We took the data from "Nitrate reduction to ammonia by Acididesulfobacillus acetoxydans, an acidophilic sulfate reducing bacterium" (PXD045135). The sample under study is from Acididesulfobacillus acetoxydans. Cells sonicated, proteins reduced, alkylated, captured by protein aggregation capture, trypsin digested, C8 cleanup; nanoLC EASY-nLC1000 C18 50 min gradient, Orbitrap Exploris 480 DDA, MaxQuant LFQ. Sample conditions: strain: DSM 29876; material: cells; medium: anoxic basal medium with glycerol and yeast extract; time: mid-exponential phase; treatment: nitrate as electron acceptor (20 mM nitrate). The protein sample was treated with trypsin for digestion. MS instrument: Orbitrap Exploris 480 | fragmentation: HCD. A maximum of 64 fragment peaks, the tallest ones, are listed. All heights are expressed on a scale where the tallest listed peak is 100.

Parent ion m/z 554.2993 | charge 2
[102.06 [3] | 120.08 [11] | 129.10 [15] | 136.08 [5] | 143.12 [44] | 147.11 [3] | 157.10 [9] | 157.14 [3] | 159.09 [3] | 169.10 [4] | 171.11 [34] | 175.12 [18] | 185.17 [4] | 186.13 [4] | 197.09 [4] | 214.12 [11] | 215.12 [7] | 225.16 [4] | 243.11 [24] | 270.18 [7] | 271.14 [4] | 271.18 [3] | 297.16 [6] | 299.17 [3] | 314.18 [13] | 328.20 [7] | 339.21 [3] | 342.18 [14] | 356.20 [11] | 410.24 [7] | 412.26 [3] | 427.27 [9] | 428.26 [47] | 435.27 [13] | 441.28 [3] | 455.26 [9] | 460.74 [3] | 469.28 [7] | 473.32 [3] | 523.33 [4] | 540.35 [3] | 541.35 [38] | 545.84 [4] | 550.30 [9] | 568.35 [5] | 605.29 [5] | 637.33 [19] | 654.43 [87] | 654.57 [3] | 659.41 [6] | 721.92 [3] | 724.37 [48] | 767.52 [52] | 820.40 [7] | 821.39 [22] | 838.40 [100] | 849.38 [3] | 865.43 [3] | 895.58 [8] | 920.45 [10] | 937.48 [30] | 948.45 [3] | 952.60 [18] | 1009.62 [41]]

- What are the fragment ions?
  * 175.12 = y1 +R
* 435.27 = y3 +FL
* 550.30 = y4 +D
* 637.33 = y5 +S
* 724.37 = y6 +S
* 838.40 = y7 +N
* 937.48 = y8 +V
* 171.11 = b2 +GL
* 270.18 = b3 +V
* 271.18 = y2-NH3
* 820.40 = y7-H2O
* 821.39 = y7-NH3
* 920.45 = y8-NH3
* 143.12 = a2
* 120.08 = imm F

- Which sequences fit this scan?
  GLVNSSDFLR
Reliability: 0.99
Likely co-fragmented peptide: VGGGAILLPGVR [z=2] - b2 157.10, b3 214.12, b4 271.14, b5 342.18, y4 428.26, b6 455.26, y5 541.35, b7 568.35, y6 654.43, y7 767.52, y9 895.58, y10 952.60, y11 1009.62